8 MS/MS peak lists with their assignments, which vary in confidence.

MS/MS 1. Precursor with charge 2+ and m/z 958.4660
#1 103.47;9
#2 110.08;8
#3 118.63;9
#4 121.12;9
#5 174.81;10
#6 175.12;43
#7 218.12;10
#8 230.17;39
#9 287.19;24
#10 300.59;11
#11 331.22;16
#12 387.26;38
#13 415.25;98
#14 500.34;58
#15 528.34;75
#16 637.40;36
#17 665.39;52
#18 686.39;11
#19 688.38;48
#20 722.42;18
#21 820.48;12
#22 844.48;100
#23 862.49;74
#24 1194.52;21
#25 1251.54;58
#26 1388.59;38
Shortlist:
* (tmt)-GQLHGGPSSC(cam)SATGTNR [90%]
Modifications: a TMT 6/10/11-plex tag on the N-terminus and carbamidomethylation on C10; Monoisotopic mass: 1914.9169 Da; Bond coverage: 6 of 16; Organism: Achromobacter lyticus; Residues the ladder does not order: G6-N16
Assigned peaks:
#1 103.47;9 ?
#2 110.08;8 ?
#3 118.63;9 ?
#4 121.12;9 ?
#5 174.81;10 ?
#6 175.12;43 y1+
#7 218.12;10 ?
#8 230.17;39 tag ion
#9 287.19;24 b1+
#10 300.59;11 ?
#11 331.22;16 ?
#12 387.26;38 a2+
#13 415.25;98 b2+
#14 500.34;58 a3+
#15 528.34;75 b3+
#16 637.40;36 a4+
#17 665.39;52 b4+
#18 686.39;11 ?
#19 688.38;48 ?
#20 722.42;18 b5+
#21 820.48;12 ?
#22 844.48;100 ?
#23 862.49;74 ?
#24 1194.52;21 y12+
#25 1251.54;58 y13+
#26 1388.59;38 y14+

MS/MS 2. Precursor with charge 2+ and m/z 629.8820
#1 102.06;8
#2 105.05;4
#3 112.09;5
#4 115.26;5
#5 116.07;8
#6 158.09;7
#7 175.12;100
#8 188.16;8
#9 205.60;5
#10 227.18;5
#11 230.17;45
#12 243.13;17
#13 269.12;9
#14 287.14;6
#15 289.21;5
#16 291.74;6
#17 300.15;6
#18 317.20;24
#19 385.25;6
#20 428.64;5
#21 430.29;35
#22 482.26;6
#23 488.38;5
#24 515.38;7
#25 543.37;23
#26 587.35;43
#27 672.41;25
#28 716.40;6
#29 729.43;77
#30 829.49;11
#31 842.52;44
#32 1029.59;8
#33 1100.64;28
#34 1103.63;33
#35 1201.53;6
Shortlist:
* (tmt)-SLLEGLLQ(deam)R [99%]
Modifications: a TMT 6/10/11-plex tag on the N-terminus and deamidation on Q8; Monoisotopic mass: 1257.7495 Da; Bond coverage: 7 of 8; Residues the ladder does not order: L7-Q8
Assigned peaks:
#1 102.06;8 E immonium
#2 105.05;4 ?
#3 112.09;5 R-NH3 immonium
#4 115.26;5 ?
#5 116.07;8 ?
#6 158.09;7 y1-NH3+
#7 175.12;100 y1+
#8 188.16;8 ?
#9 205.60;5 ?
#10 227.18;5 LL internal
#11 230.17;45 tag ion
#12 243.13;17 LE internal
#13 269.12;9 ?
#14 287.14;6 y2-NH3+
#15 289.21;5 a1+
#16 291.74;6 ?
#17 300.15;6 LEG internal
#18 317.20;24 b1+
#19 385.25;6 ?
#20 428.64;5 ?
#21 430.29;35 b2+
#22 482.26;6 ?
#23 488.38;5 ?
#24 515.38;7 a3+
#25 543.37;23 b3+
#26 587.35;43 y5+
#27 672.41;25 b4+
#28 716.40;6 y6+
#29 729.43;77 b5+
#30 829.49;11 y7+
#31 842.52;44 b6+
#32 1029.59;8 ?
#33 1100.64;28 ?
#34 1103.63;33 ?
#35 1201.53;6 ?

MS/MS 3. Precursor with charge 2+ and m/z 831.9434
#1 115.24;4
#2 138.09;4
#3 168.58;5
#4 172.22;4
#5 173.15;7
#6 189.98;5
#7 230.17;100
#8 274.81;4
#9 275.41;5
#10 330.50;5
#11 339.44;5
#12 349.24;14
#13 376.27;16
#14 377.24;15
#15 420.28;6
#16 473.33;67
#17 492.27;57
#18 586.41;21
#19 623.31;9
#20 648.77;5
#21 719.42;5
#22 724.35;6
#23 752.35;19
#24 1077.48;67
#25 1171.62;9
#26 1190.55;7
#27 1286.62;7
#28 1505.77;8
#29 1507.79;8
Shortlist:
* (tmt)-FDMELD(-h2o)DLPK(tmt) [45%]
* (tmt)-FDMELDD(-h2o)LPK(tmt) [45%]
Organism: Homo sapiens
Assigned peaks for the leading candidate:
#1 115.24;4 ?
#2 138.09;4 ?
#3 168.58;5 ?
#4 172.22;4 ?
#5 173.15;7 ?
#6 189.98;5 ?
#7 230.17;100 tag ion
#8 274.81;4 ?
#9 275.41;5 ?
#10 330.50;5 ?
#11 339.44;5 ?
#12 349.24;14 a1+
#13 376.27;16 y1+
#14 377.24;15 b1+
#15 420.28;6 ?
#16 473.33;67 y2+
#17 492.27;57 b2+
#18 586.41;21 y3+
#19 623.31;9 b3+
#20 648.77;5 ?
#21 719.42;5 ?
#22 724.35;6 ?
#23 752.35;19 b4+
#24 1077.48;67 b7+
#25 1171.62;9 y8+
#26 1190.55;7 b8+
#27 1286.62;7 ?
#28 1505.77;8 ?
#29 1507.79;8 ?

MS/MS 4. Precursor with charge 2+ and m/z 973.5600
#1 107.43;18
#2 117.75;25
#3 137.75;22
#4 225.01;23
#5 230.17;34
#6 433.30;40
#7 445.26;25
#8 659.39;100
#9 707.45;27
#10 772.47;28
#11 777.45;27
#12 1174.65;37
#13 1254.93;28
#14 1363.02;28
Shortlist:
* (tmt)-SQLTLPATQC(cam)LAGK(tmt) [90%]
Modifications: a TMT 6/10/11-plex tag on the N-terminus, carbamidomethylation on C10 and a TMT 6/10/11-plex tag on K14; Monoisotopic mass: 1945.1072 Da; Bond coverage: 5 of 13; Organism: Homo sapiens; Residues the ladder does not order: S1-Q2, L3-T4, P6-Q9, C10-A12, G13-K14
Assigned peaks:
#1 107.43;18 ?
#2 117.75;25 ?
#3 137.75;22 ?
#4 225.01;23 ?
#5 230.17;34 tag ion
#6 433.30;40 y2+
#7 445.26;25 b2+
#8 659.39;100 b4+
#9 707.45;27 ?
#10 772.47;28 b5+
#11 777.45;27 y5+
#12 1174.65;37 y9+
#13 1254.93;28 ?
#14 1363.02;28 ?

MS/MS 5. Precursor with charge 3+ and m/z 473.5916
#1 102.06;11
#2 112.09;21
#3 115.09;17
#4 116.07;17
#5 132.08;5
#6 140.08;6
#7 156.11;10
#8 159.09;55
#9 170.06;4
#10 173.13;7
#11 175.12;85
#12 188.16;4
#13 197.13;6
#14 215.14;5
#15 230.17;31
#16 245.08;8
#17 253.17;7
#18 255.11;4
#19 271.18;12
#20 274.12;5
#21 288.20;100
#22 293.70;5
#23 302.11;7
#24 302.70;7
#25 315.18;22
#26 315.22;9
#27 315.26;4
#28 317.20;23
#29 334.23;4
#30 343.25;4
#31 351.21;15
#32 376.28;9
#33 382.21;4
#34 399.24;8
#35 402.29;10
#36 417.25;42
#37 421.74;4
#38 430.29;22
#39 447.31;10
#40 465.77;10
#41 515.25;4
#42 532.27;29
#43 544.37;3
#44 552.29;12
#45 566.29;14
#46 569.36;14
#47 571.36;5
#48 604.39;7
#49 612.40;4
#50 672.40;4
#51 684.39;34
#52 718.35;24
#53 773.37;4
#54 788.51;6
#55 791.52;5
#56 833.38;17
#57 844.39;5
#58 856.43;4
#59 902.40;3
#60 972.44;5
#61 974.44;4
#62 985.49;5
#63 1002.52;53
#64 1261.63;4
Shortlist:
* (tmt)-SIRDWDEIR [99%]
Modifications: a TMT 6/10/11-plex tag on the N-terminus; Monoisotopic mass: 1417.7517 Da; Bond coverage: 8 of 8; Organism: Homo sapiens; Residues the ladder does not order: none
Assigned peaks:
#1 102.06;11 E immonium
#2 112.09;21 R-NH3 immonium
#3 115.09;17 ?
#4 116.07;17 ?
#5 132.08;5 ?
#6 140.08;6 ?
#7 156.11;10 ?
#8 159.09;55 W immonium
#9 170.06;4 ?
#10 173.13;7 ?
#11 175.12;85 y1+
#12 188.16;4 ?
#13 197.13;6 ?
#14 215.14;5 ?
#15 230.17;31 tag ion
#16 245.08;8 DE internal
#17 253.17;7 ?
#18 255.11;4 ?
#19 271.18;12 y2-NH3+
#20 274.12;5 DW-CO internal
#21 288.20;100 y2+
#22 293.70;5 b3++
#23 302.11;7 DW internal
#24 302.70;7 ?
#25 315.18;22 ?
#26 315.22;9 ?
#27 315.26;4 ?
#28 317.20;23 b1+
#29 334.23;4 ?
#30 343.25;4 ?
#31 351.21;15 b4++
#32 376.28;9 ?
#33 382.21;4 ?
#34 399.24;8 y3-H2O+
#35 402.29;10 a2+
#36 417.25;42 y3+
#37 421.74;4 ?
#38 430.29;22 b2+
#39 447.31;10 ?
#40 465.77;10 ?
#41 515.25;4 y4-NH3+
#42 532.27;29 y4+
#43 544.37;3 ?
#44 552.29;12 ?
#45 566.29;14 b7++
#46 569.36;14 b3-NH3+
#47 571.36;5 ?
#48 604.39;7 ?
#49 612.40;4 ?
#50 672.40;4 ?
#51 684.39;34 b4-NH3+
#52 718.35;24 y5+
#53 773.37;4 ?
#54 788.51;6 ?
#55 791.52;5 ?
#56 833.38;17 y6+
#57 844.39;5 ?
#58 856.43;4 ?
#59 902.40;3 ?
#60 972.44;5 ?
#61 974.44;4 ?
#62 985.49;5 b6-NH3+
#63 1002.52;53 b6+
#64 1261.63;4 ?

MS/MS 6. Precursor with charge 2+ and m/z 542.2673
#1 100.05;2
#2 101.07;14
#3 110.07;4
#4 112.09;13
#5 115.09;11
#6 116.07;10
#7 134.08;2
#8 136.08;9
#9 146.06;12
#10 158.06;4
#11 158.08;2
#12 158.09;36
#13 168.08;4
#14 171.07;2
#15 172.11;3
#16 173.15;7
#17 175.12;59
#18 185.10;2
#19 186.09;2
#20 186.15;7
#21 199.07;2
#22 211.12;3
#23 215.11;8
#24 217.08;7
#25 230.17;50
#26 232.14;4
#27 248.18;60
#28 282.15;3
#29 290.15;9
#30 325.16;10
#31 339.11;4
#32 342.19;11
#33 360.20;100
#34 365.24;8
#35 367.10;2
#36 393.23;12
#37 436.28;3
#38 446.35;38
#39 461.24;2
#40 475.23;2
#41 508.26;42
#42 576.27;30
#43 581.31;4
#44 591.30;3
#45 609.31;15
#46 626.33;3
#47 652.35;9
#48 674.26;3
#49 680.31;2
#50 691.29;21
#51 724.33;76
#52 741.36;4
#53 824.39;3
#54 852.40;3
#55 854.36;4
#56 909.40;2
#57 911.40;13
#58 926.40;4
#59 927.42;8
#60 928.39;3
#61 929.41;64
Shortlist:
* (tmt)-YDTDQGR [99%]
Modifications: a TMT 6/10/11-plex tag on the N-terminus; Monoisotopic mass: 1082.5195 Da; Bond coverage: 6 of 6; Organism: Homo sapiens; Residues the ladder does not order: none
Assigned peaks:
#1 100.05;2 ?
#2 101.07;14 Q immonium
#3 110.07;4 ?
#4 112.09;13 R-NH3 immonium
#5 115.09;11 ?
#6 116.07;10 ?
#7 134.08;2 ?
#8 136.08;9 Y immonium
#9 146.06;12 ?
#10 158.06;4 ?
#11 158.08;2 ?
#12 158.09;36 y1-NH3+
#13 168.08;4 ?
#14 171.07;2 ?
#15 172.11;3 ?
#16 173.15;7 ?
#17 175.12;59 y1+
#18 185.10;2 ?
#19 186.09;2 QG internal
#20 186.15;7 ?
#21 199.07;2 DT-H2O internal
#22 211.12;3 ?
#23 215.11;8 y2-NH3+
#24 217.08;7 DT internal
#25 230.17;50 tag ion
#26 232.14;4 y2+
#27 248.18;60 ?
#28 282.15;3 ?
#29 290.15;9 ?
#30 325.16;10 ?
#31 339.11;4 ?
#32 342.19;11 y3-H2O+
#33 360.20;100 y3+
#34 365.24;8 a1+
#35 367.10;2 ?
#36 393.23;12 b1+
#37 436.28;3 ?
#38 446.35;38 ?
#39 461.24;2 ?
#40 475.23;2 y4+
#41 508.26;42 b2+
#42 576.27;30 y5+
#43 581.31;4 a3+
#44 591.30;3 b3-H2O+
#45 609.31;15 b3+
#46 626.33;3 ?
#47 652.35;9 ?
#48 674.26;3 ?
#49 680.31;2 ?
#50 691.29;21 ?
#51 724.33;76 b4+
#52 741.36;4 ?
#53 824.39;3 ?
#54 852.40;3 b5+
#55 854.36;4 ?
#56 909.40;2 ?
#57 911.40;13 ?
#58 926.40;4 ?
#59 927.42;8 ?
#60 928.39;3 ?
#61 929.41;64 ?

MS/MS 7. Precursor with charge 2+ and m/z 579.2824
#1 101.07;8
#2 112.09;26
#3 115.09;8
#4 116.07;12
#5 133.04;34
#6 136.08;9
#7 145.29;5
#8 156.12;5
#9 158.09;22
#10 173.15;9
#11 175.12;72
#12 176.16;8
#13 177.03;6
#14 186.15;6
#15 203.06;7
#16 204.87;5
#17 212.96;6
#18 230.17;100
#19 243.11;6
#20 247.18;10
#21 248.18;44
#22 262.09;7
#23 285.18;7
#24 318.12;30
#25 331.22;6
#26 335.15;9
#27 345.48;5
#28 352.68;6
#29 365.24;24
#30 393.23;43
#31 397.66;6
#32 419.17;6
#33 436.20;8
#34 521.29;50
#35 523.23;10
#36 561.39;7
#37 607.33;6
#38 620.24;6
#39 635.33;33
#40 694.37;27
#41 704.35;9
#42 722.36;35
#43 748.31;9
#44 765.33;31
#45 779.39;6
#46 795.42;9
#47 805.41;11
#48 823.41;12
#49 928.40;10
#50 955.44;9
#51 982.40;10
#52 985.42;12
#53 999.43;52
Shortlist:
* (tmt)-YQNSTC(cam)R [99%]
Modifications: a TMT 6/10/11-plex tag on the N-terminus and carbamidomethylation on C6; Monoisotopic mass: 1156.5498 Da; Bond coverage: 6 of 6; Residues the ladder does not order: none
Assigned peaks:
#1 101.07;8 Q immonium
#2 112.09;26 R-NH3 immonium
#3 115.09;8 ?
#4 116.07;12 ?
#5 133.04;34 C(cam) immonium
#6 136.08;9 Y immonium
#7 145.29;5 ?
#8 156.12;5 ?
#9 158.09;22 y1-NH3+
#10 173.15;9 ?
#11 175.12;72 y1+
#12 176.16;8 ?
#13 177.03;6 ?
#14 186.15;6 ?
#15 203.06;7 ?
#16 204.87;5 ?
#17 212.96;6 ?
#18 230.17;100 tag ion
#19 243.11;6 QN internal
#20 247.18;10 ?
#21 248.18;44 ?
#22 262.09;7 TC(cam) internal
#23 285.18;7 ?
#24 318.12;30 y2-NH3+
#25 331.22;6 ?
#26 335.15;9 y2+
#27 345.48;5 ?
#28 352.68;6 ?
#29 365.24;24 a1+
#30 393.23;43 b1+
#31 397.66;6 ?
#32 419.17;6 y3-NH3+
#33 436.20;8 y3+
#34 521.29;50 b2+
#35 523.23;10 y4+
#36 561.39;7 ?
#37 607.33;6 a3+
#38 620.24;6 y5-NH3+
#39 635.33;33 b3+
#40 694.37;27 a4+
#41 704.35;9 b4-H2O+
#42 722.36;35 b4+
#43 748.31;9 y6-NH3+
#44 765.33;31 y6+
#45 779.39;6 ?
#46 795.42;9 a5+
#47 805.41;11 b5-H2O+
#48 823.41;12 b5+
#49 928.40;10 ?
#50 955.44;9 ?
#51 982.40;10 ?
#52 985.42;12 ?
#53 999.43;52 ?

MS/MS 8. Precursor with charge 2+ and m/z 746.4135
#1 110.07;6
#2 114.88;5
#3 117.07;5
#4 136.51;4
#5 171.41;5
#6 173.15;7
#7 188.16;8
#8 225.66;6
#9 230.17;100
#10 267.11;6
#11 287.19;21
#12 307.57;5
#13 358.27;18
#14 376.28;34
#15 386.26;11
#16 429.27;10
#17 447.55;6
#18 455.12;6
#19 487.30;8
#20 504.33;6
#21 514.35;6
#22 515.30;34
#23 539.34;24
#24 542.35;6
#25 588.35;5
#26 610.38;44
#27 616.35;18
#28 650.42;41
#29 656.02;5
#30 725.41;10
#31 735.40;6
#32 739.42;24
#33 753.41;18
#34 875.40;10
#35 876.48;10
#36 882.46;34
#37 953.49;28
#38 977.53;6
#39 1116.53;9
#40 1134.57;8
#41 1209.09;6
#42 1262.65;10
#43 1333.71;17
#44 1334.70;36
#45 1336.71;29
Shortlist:
* (tmt)-GVETHEAYK(tmt) [99%]
Modifications: a TMT 6/10/11-plex tag on the N-terminus and a TMT 6/10/11-plex tag on K9; Monoisotopic mass: 1490.8135 Da; Bond coverage: 8 of 8; Organism: Homo sapiens; Residues the ladder does not order: none
Assigned peaks:
#1 110.07;6 H immonium
#2 114.88;5 ?
#3 117.07;5 ?
#4 136.51;4 ?
#5 171.41;5 ?
#6 173.15;7 ?
#7 188.16;8 ?
#8 225.66;6 ?
#9 230.17;100 tag ion
#10 267.11;6 HE internal
#11 287.19;21 b1+
#12 307.57;5 ?
#13 358.27;18 a2+
#14 376.28;34 y1+
#15 386.26;11 b2+
#16 429.27;10 ?
#17 447.55;6 ?
#18 455.12;6 ?
#19 487.30;8 a3+
#20 504.33;6 ?
#21 514.35;6 ?
#22 515.30;34 b3+
#23 539.34;24 y2+
#24 542.35;6 ?
#25 588.35;5 a4+
#26 610.38;44 y3+
#27 616.35;18 b4+
#28 650.42;41 ?
#29 656.02;5 ?
#30 725.41;10 a5+
#31 735.40;6 b5-H2O+
#32 739.42;24 y4+
#33 753.41;18 b5+
#34 875.40;10 ?
#35 876.48;10 y5+
#36 882.46;34 b6+
#37 953.49;28 b7+
#38 977.53;6 y6+
#39 1116.53;9 ?
#40 1134.57;8 ?
#41 1209.09;6 ?
#42 1262.65;10 ?
#43 1333.71;17 ?
#44 1334.70;36 ?
#45 1336.71;29 ?

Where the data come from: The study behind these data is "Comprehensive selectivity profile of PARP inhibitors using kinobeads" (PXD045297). The specimen is from Homo sapiens. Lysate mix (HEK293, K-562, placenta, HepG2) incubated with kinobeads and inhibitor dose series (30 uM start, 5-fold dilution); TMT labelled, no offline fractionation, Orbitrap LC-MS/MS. Digestion protease: trypsin.